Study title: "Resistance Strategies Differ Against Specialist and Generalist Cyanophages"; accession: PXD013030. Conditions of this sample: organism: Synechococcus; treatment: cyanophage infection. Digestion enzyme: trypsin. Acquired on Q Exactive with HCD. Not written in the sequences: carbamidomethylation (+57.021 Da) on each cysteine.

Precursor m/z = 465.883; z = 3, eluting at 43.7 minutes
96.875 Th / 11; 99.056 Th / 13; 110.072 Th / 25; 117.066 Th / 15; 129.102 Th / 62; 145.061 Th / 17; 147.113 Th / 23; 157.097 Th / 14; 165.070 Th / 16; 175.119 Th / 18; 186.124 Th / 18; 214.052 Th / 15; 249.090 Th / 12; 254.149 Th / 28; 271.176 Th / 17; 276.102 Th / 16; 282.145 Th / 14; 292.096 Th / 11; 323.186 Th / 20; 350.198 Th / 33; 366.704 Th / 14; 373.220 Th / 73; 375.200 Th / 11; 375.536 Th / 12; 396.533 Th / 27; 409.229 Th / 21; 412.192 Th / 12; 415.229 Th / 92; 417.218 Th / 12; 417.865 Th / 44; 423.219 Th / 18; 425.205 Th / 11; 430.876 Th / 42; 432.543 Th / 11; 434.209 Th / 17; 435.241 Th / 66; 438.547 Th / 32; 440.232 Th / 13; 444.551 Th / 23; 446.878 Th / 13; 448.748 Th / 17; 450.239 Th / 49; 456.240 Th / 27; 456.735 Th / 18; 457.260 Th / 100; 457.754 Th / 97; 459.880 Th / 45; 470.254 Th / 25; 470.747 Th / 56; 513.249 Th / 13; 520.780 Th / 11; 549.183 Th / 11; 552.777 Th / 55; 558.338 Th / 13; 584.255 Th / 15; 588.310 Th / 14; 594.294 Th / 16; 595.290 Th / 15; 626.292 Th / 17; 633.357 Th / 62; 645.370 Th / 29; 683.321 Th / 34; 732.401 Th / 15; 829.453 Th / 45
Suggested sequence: GSM[Oxidation]M[Oxidation]QPSSGKPTR, 99%
Modifications: oxidation on M3 and oxidation on M4
Molecular formula: C54H94N18O21S2
Monoisotopic mass: 1394.6282 Da
Share of listed intensity explained: 38%
Backbone bonds with an ion: 9 of 12
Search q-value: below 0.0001
Identified fragments: {"y1 +R": 175.119, "y3 +PT": 373.220, "y5 +GK": 558.338, "y6 +S": 645.370, "y6^2": 323.186, "y7 +S": 732.401, "y7^2": 366.704, "y8 +P": 829.453, "y8^2": 415.229, "y10^2 +M[Oxidation]Q": 552.777, "y11^2 +M[Oxidation]": 626.292, "y11^3": 417.865, "y12^3 +S": 446.878, "b2 +GS": 145.061, "b3 +M[Oxidation]": 292.096, "y9-H2O^2": 470.254, "y9-NH3^2": 470.747, "y10-CH4SO^2": 520.780, "y11-CH4SO^2": 594.294, "b5-H2O": 549.183, "a2": 117.066, "prec-CH4SO^3": 444.551, "prec-H2O^3": 459.880}